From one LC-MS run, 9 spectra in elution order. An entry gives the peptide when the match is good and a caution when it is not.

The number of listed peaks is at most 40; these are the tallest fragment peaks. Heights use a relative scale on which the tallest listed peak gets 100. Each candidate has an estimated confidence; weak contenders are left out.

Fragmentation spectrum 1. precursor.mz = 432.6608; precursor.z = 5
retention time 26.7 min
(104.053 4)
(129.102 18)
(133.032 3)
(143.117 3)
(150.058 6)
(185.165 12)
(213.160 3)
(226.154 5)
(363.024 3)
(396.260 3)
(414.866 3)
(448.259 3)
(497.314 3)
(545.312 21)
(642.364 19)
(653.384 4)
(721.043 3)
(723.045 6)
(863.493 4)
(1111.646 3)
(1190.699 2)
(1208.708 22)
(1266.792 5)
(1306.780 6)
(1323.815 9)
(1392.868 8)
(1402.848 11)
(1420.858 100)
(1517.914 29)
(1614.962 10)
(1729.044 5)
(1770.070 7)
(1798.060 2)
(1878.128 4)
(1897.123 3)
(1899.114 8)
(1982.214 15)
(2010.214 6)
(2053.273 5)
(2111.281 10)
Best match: LVKEKKLQGKGPGGPPPKGLM (90%)
Precursor error: +0.7 ppm
Bonds covered: 7 of 20
Ions assigned: b14 at 1420.86 | b15 at 1517.91 | y5 at 545.31 | y6 at 642.36 | a20 at 1982.21 | a2 at 185.17 | b14-H2O at 1402.85 | b16 at 1614.96 | a14 at 1392.87 | y1 at 150.06 | b20 at 2010.21 | internal-PK at 226.15 | imm(M) at 104.05 | y4 at 448.26 | internal-PKGL at 396.26 | b2 at 213.16 | b19 at 1897.12

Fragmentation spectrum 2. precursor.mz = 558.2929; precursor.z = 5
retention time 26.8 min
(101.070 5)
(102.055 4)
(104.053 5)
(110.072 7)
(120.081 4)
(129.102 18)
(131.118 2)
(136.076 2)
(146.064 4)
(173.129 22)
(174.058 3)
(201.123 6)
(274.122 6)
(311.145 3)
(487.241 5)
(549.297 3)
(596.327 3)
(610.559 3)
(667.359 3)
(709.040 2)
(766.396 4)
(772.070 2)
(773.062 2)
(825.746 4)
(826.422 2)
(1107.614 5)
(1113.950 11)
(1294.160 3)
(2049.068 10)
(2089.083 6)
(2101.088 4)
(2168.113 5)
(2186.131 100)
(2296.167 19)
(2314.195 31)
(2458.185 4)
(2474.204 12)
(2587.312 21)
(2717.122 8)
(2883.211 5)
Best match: TVLC[+57.0215]QPTGGKARLTEGC[+57.0215]SFRRKQH (60%)
Ions assigned: y19 at 2186.13 | y20 at 2314.20 | a2 at 173.13 | y22 at 2587.31 | y20-H2O at 2296.17 | imm(H) at 110.07 | b2 at 201.12 | y18 at 2089.08 | internal-LC[+57.0215] at 274.12 | y19-H2O at 2168.11 | imm(Q) at 101.07 | imm(F) at 120.08 | imm(E) at 102.06 | y22++ at 1294.16 | y20+++ at 772.07

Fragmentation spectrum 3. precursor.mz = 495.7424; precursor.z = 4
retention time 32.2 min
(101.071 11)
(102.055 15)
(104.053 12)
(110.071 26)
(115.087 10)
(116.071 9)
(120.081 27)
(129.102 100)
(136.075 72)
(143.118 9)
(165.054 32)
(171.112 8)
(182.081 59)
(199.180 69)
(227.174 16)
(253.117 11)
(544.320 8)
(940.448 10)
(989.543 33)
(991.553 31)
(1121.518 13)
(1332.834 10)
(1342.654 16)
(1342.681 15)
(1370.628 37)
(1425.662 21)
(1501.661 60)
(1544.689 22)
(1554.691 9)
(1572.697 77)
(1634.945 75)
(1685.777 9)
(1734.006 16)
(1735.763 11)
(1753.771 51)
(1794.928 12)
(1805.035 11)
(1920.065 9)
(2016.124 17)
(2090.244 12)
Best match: IIGGTEC[+57.0215]KPHSRPYMAY (90%)
Precursor error: +0.6 ppm
Bonds covered: 4 of 16
Ions assigned: imm(Y) at 136.08 | a2 at 199.18 | y1 at 182.08 | y15 at 1753.77 | imm(H) at 110.07 | b2 at 227.17 | imm(E) at 102.06 | y9 at 1121.52 | imm(M) at 104.05 | y15-H2O at 1735.76 | y2 at 253.12

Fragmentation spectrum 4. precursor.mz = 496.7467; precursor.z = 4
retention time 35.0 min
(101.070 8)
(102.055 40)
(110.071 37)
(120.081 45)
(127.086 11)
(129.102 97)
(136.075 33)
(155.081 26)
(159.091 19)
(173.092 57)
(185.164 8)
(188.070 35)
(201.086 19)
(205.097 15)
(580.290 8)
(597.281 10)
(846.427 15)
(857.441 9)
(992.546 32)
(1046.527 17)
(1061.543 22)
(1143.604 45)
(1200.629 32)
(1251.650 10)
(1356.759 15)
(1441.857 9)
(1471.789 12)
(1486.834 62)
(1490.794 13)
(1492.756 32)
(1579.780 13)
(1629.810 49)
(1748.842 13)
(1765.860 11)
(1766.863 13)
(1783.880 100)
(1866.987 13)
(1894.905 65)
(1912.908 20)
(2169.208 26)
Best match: AEGPHGQFVSEKRVEQW (90%)
Precursor error: -1.1 ppm
Bonds covered: 6 of 16
Ions assigned: y15 at 1783.88 | y16-H2O at 1894.91 | a2 at 173.09 | y13 at 1629.81 | imm(F) at 120.08 | imm(E) at 102.06 | imm(H) at 110.07 | y12 at 1492.76 | internal-GP at 155.08 | y8 at 1061.54 | y16 at 1912.91 | imm(W) at 159.09 | b2 at 201.09 | y1 at 205.10 | y15-NH3 at 1766.86 | y15-H2O at 1765.86 | internal-GP-CO at 127.09 | imm(Q) at 101.07

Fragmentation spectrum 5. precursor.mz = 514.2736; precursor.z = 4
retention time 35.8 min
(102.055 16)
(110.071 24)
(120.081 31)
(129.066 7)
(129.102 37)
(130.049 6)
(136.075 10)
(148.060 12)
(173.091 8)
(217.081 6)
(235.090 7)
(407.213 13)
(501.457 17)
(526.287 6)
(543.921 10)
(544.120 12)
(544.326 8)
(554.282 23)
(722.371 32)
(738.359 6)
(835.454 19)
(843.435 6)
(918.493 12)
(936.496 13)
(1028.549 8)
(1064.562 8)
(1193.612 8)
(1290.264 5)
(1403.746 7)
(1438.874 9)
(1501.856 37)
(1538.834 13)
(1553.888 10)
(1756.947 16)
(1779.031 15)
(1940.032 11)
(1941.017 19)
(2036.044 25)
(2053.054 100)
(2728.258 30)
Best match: [+42.0106]-AHRFPALTQEQKKELSE (99%)
Precursor error: +2.9 ppm
Bonds covered: 11 of 16
Ions assigned: b6 at 722.37 | imm(F) at 120.08 | imm(H) at 110.07 | b4 at 554.28 | y16 at 1941.02 | b7 at 835.45 | imm(E) at 102.06 | b8 at 936.50 | b3 at 407.21 | y1 at 148.06 | b8-H2O at 918.49 | b10 at 1193.61 | b9 at 1064.56 | y2 at 235.09 | y12 at 1403.75 | y2-H2O at 217.08 | a4 at 526.29 | y1-H2O at 130.05

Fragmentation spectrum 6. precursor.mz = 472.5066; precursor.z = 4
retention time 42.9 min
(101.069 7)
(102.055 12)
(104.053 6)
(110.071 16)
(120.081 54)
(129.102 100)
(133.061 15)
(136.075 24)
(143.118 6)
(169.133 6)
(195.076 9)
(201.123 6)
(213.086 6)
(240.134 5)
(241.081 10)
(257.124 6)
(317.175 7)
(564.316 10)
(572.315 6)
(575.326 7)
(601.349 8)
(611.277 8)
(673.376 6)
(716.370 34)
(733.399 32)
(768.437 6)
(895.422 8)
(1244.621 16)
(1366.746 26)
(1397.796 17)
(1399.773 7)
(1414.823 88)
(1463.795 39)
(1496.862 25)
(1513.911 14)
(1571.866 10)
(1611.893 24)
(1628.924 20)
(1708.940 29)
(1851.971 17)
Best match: EEDVRVANLKPRISFN (90%)
Precursor error: -2.0 ppm
Bonds covered: 4 of 15
Ions assigned: y12 at 1414.82 | imm(F) at 120.08 | y6-NH3 at 716.37 | y6 at 733.40 | y13-NH3 at 1496.86 | y14-NH3 at 1611.89 | y14 at 1628.92 | y12-NH3 at 1397.80 | y1 at 133.06 | a1 at 102.06 | b2-H2O at 241.08 | b8-H2O at 895.42 | internal-PRISF at 601.35 | b5-H2O at 611.28 | internal-IS at 201.12

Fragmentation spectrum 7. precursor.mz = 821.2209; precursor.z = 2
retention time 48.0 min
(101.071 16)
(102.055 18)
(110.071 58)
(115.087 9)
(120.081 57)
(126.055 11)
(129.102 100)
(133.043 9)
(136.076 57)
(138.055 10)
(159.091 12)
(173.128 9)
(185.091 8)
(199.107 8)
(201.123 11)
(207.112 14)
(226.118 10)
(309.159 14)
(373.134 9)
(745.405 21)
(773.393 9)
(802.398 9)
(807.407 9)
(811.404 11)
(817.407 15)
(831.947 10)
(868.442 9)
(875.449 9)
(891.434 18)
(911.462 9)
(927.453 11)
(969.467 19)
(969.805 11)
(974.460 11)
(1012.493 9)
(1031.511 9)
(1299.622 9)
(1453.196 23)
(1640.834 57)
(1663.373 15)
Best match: unassigned

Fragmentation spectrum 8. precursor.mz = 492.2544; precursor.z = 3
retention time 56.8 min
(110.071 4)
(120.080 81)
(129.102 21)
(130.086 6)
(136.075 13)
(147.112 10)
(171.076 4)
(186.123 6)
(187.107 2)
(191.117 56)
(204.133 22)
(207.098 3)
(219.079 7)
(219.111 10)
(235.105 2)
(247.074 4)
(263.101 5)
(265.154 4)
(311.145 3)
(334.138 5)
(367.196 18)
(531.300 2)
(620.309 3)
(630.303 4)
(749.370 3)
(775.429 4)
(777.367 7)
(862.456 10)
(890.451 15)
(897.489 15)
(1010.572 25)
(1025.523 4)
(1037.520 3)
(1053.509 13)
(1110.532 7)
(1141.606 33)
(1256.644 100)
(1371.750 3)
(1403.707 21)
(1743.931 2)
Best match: AFDMINRFIYGK (99%)
Precursor error: -1.7 ppm
Bonds covered: 8 of 11
Ions assigned: y10 at 1256.64 | imm(F) at 120.08 | a2 at 191.12 | y9 at 1141.61 | y8 at 1010.57 | y2 at 204.13 | y1-H2O at 129.10 | y11 at 1403.71 | y3 at 367.20 | y7 at 897.49 | imm(Y) at 136.08 | b2 at 219.11 | y1 at 147.11 | internal-DM-CO at 219.08 | y1-NH3 at 130.09 | y2-H2O at 186.12 | internal-FD at 263.10 | b3 at 334.14 | internal-DM at 247.07 | y10-NH3++ at 620.31 | internal-FD-CO at 235.11 | y2-NH3 at 187.11 | internal-INRF at 531.30

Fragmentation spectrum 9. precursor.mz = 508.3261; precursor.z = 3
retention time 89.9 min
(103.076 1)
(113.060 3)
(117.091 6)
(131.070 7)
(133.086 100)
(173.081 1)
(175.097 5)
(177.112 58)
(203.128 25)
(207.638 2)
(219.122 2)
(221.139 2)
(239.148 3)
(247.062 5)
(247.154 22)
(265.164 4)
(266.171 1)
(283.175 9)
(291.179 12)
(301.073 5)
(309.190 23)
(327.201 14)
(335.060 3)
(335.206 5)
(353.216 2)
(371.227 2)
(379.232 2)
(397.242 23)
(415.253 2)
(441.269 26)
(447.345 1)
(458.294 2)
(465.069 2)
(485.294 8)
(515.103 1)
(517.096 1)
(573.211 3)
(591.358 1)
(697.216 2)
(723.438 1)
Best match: unassigned

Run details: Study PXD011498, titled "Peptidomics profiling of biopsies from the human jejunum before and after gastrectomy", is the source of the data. Sample organism: Homo sapiens. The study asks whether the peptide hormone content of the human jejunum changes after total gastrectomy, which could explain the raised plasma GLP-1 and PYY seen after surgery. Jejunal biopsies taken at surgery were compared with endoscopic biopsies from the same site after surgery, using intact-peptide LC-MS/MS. Biopsies were homogenised in 6 M guanidine HCl, proteins were precipitated with 80% acetonitrile, and peptides were cleaned by HLB micro-elution SPE, then reduced and alkylated. Nano/normal-flow LC-MS/MS ran on a Q Exactive Plus with data-dependent acquisition; peptides were identified in Peaks. Experimental condition: material: jejunum biopsy tissue; extract: peptides, guanidine HCl homogenate, acetonitrile precipitation, HLB solid phase extraction, reduced and alkylated. Proteolytic digestion was not part of the sample preparation.